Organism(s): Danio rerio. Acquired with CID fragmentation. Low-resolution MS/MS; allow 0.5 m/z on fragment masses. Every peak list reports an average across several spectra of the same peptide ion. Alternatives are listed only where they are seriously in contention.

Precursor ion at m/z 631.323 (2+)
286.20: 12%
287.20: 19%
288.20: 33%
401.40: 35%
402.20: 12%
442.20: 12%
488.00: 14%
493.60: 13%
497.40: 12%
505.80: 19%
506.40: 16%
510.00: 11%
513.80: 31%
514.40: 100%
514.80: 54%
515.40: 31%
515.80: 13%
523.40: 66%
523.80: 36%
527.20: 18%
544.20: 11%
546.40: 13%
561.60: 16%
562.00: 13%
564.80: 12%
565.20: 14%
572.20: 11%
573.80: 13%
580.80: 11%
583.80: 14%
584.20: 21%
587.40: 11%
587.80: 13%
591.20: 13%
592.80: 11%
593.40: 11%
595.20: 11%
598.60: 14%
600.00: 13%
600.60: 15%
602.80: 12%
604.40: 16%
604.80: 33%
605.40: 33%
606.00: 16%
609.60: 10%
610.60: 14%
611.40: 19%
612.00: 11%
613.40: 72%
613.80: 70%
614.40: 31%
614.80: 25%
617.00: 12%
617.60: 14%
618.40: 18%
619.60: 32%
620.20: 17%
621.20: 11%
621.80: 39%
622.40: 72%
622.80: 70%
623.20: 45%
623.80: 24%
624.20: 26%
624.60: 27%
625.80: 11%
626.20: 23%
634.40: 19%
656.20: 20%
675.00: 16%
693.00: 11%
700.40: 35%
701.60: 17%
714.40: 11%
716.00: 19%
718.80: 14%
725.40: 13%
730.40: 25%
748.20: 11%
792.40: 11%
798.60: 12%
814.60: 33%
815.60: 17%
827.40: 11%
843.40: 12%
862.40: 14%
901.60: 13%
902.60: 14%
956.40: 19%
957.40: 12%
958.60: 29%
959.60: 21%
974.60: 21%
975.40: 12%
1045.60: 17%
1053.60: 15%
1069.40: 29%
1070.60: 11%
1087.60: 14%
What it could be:
1. DTSGSNGELLLR (confidence 99%)
PTMs: none
Molecular formula: C51H88N16O21
Monoisotopic mass: 1260.6310 Da
Explained intensity: 28%
Stretches of unproven order: D1-T2, G7-E8
Peak identities: 286.20: b3-H2O, 288.20: y2, 401.40: y3, 402.20: y3+i, 514.40: y4, 523.40: y10^2, 544.20: b6-H2O, 622.40: precursor-H2O^2, 700.40: y6, 701.60: y6+i, 730.40: b8-H2O, 814.60: y7, 815.60: y7+i, 843.40: b9-H2O, 901.60: y8, 958.60: y9, 959.60: y9+i, 974.60: b10, 975.40: b10+i, 1045.60: y10, 1087.60: b11